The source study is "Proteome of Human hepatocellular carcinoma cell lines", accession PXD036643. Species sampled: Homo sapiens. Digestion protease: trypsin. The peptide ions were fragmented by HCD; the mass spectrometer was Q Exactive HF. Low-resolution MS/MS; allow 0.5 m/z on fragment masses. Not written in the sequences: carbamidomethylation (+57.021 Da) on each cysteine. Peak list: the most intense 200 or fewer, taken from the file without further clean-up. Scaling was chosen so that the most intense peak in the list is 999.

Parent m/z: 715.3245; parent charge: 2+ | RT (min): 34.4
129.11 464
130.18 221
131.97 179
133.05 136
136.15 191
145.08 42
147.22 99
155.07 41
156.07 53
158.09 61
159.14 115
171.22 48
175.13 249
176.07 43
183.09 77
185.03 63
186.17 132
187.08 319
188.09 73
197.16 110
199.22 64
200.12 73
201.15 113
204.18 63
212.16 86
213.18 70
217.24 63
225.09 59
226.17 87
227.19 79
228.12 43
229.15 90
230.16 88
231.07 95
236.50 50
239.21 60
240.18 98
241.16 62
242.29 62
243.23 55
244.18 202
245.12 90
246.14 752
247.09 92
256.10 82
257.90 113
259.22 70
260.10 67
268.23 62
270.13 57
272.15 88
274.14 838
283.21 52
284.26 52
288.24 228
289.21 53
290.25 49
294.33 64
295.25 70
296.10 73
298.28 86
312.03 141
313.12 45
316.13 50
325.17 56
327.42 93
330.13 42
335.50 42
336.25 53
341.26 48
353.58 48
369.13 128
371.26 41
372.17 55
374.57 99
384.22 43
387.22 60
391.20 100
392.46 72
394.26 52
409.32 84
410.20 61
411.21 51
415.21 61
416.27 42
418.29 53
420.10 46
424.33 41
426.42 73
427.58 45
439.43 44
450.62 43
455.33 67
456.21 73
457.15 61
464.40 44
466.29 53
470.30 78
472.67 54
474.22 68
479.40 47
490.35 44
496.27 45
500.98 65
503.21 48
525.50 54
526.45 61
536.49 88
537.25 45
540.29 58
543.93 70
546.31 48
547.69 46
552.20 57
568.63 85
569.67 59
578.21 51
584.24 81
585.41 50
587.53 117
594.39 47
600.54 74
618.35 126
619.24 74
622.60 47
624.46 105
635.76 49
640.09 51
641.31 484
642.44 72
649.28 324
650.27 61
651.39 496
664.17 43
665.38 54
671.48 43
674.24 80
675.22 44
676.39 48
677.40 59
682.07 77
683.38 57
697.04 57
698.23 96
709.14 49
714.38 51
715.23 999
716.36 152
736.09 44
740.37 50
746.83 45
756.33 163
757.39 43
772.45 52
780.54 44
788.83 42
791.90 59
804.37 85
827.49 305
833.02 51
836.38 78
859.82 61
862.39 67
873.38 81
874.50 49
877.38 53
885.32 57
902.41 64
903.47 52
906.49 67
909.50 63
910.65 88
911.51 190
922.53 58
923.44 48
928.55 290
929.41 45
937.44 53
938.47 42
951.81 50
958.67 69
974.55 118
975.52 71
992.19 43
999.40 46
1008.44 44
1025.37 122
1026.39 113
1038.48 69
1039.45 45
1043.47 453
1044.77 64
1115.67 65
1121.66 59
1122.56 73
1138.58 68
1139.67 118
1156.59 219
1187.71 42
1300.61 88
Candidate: SWIDTADGSANHR
Estimated probability: 99%
Calculated monoisotopic mass: 1428.6382 Da
Explained intensity: 24%
Bonds covered: 8 of 12
Source protein: Inactive C-alpha-formylglycine-generating enzyme 2 (SUMF2, Q8NBJ7)
Termini: one end was not made by the enzyme
Order not shown by the fragments: S1-W2, S9-H12
Peak annotations: [(158.09, "y1-NH3"), (159.14, "immonium W"), (175.13, "y1"), (246.14, "a2"), (256.10, "b2-H2O"), (274.14, "b2"), (369.13, "b3-H2O"), (387.22, "b3"), (474.22, "a4"), (584.24, "y5"), (641.31, "y6"), (642.44, "y6 isotope"), (674.24, "b6"), (675.22, "b6 isotope"), (756.33, "y7"), (757.39, "y7 isotope"), (827.49, "y8"), (928.55, "y9"), (929.41, "y9 isotope"), (1043.47, "y10"), (1138.58, "y11-H2O"), (1156.59, "y11")]